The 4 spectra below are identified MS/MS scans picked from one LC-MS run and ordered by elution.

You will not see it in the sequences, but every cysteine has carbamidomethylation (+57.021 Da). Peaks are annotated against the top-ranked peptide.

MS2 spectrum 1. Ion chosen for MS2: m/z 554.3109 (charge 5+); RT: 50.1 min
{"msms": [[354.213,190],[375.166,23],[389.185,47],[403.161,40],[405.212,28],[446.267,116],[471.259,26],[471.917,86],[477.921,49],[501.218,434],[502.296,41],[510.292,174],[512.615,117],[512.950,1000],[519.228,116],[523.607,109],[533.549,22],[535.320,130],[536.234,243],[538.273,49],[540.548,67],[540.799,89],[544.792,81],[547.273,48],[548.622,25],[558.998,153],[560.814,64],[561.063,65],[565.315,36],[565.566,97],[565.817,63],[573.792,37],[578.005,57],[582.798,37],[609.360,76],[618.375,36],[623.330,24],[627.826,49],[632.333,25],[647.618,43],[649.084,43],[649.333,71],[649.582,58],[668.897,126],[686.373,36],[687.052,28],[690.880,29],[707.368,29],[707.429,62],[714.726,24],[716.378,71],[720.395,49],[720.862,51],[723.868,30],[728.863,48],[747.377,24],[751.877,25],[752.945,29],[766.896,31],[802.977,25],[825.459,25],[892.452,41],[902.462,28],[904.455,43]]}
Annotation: 510.292 is y4, 609.360 is y5 +V, 582.798 is y11++, 632.333 is y12++ +V, 716.378 is y14++ +PA, 766.896 is y15++ +T, 618.375 is b11++, 668.897 is b12++ +T, 446.267 is b12+++, 752.945 is b14++ +PA, 502.296 is b14+++, 535.320 is b15+++ +V, 558.998 is b16+++ +A, 578.005 is b17+++ +G, 720.395 is b21+++, 538.273 is y10-H2O++, 573.792 is y11-H2O++, 623.330 is y12-H2O++, 707.368 is y14-H2O++
Best candidate: KAKRHTPGFIVTPAVAGPNDTVSKLY
Reliability: 90%
Share of listed intensity explained: 25%; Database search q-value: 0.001; Protein match: Inosine-5'-monophosphate dehydrogenase (CHLRE_14g614300v5, A8JAP7); Position in protein: 101-126; Precursor neutral mass: 2766.518 Da; Order not shown by the fragments: K1-V11, P13-A14, P18-T21, S23-Y26

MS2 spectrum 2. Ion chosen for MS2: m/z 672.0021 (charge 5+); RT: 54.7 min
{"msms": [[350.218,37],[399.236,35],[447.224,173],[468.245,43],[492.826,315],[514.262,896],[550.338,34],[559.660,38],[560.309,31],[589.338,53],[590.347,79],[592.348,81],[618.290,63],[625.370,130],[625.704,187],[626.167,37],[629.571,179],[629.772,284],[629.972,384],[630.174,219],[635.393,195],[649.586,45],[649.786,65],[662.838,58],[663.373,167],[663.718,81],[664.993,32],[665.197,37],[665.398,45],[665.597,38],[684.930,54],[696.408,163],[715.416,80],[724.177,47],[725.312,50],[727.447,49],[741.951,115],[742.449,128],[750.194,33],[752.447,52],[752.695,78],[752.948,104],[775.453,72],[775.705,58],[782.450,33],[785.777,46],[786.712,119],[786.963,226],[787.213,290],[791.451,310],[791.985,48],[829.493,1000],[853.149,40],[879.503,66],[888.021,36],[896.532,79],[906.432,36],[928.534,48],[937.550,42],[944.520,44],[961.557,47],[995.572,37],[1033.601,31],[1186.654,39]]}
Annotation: 492.826 is y9++, 550.338 is y10++ +D, 635.393 is y12++ +GI, 684.930 is y13++ +V, 741.951 is y14++ +N, 629.571 is y29^5, 350.218 is b3 +VIH, 592.348 is b5 +IE, 589.338 is b10++, 888.021 is b16++, 937.550 is b17++ +V, 625.370 is b17+++, 696.408 is b19+++ +NV, 715.416 is b20+++ +G, 791.451 is b22+++ +ID, 928.534 is b26+++, 961.557 is b27+++ +V, 896.532 is y18-NH3++, 879.503 is b16-NH3++, 399.236 is internal-IER, 625.704 is b17+++ isotope, 629.772 is y29^5 isotope, 629.972 is y29^5 2nd isotope, 630.174 is y29^5 3rd isotope, 742.449 is y14++ isotope
Best candidate: VIHIERVSKDKKNGAVVNVGIDPSKVVITKL
Reliability: 90%
Share of listed intensity explained: 43%; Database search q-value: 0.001; Protein match: Uncharacterized protein (CHLRE_01g040000v5, A8HMG7); Position in protein: 78-108; Precursor neutral mass: 3354.974 Da; Order not shown by the fragments: V1-I2, I4-E5, R6-D10, K11-V16, P23-V26, I28-L31

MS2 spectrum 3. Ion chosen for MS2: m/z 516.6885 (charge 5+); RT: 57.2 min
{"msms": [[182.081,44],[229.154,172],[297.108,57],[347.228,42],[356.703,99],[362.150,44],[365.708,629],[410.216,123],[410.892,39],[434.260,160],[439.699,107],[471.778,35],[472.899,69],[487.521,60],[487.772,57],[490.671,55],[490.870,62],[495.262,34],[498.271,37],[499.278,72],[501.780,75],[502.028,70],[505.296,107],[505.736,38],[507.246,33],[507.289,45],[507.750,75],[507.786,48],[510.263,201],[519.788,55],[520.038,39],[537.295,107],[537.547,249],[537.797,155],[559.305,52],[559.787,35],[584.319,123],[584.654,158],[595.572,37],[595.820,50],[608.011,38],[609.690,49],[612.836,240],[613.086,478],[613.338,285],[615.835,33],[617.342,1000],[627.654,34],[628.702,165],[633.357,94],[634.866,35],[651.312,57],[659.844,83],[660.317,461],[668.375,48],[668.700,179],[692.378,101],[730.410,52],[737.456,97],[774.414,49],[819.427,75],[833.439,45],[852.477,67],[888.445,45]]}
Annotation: 347.228 is y3 +SKL, 434.260 is y4 +S, 505.296 is y5 +A, 633.357 is y7 +GA, 730.410 is y8 +P, 365.708 is y8++, 584.319 is b16+++, 617.342 is b17+++ +V, 668.700 is b19+++ +PG, 692.378 is b20+++ +A, 559.305 is y6-NH3, 356.703 is y8-H2O++, 584.654 is b16+++ isotope
Best candidate: IDIRAIREKEASGVPDVPGAASSKL
Reliability: 90%
Share of listed intensity explained: 37%; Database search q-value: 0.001; Precursor neutral mass: 2578.406 Da; Order not shown by the fragments: I1-D16, S23-L25

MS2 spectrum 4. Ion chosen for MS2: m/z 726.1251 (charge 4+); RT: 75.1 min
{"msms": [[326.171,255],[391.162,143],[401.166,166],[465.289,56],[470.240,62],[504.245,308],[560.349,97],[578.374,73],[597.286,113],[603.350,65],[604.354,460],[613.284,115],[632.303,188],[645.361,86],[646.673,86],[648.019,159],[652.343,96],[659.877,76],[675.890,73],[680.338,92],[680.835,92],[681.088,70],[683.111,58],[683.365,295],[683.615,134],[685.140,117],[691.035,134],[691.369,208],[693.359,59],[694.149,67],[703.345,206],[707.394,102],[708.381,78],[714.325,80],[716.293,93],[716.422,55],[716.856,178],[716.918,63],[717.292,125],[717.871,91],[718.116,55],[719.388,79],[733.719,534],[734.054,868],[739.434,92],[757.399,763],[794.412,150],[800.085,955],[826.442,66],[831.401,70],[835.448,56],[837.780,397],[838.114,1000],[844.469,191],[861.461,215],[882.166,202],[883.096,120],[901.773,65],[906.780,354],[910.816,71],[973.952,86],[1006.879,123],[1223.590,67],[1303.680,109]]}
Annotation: 648.019 is y16+++, 691.035 is y17+++ +E, 733.719 is y18+++ +Q, 757.399 is y19+++ +A, 800.085 is y20+++ +Q, 837.780 is y21+++ +L, 861.461 is y22+++ +A, 683.111 is y23++++ +F, 391.162 is b4, 504.245 is b5 +L, 632.303 is b6 +Q, 703.345 is b7 +A, 831.401 is b8 +Q, 691.369 is y17+++ isotope, 734.054 is y18+++ isotope, 838.114 is y21+++ isotope
Best candidate: GDFALQAQEPCWITSRQIEAGRRVL
Reliability: 90%
Share of listed intensity explained: 53%; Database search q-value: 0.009; Protein match: Large ribosomal subunit protein uL16c (rpl16, P05726); Position in protein: 30-54; Precursor neutral mass: 2900.471 Da; Order not shown by the fragments: G1-D2, P10-L25

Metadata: The specimen is from Chlamydomonas reinhardtii. Sample details: run type: fraction series; strain: UTEX 90; material: whole-cell native extract; treatment: DSSO crosslinking (0.5 mM, 1 hour); extract: size exclusion chromatography fraction of native extract; fraction: SEC fraction 15. enzyme=chymotrypsin. Spectra were acquired by CID fragmentation; the instrument was Orbitrap Fusion Lumos.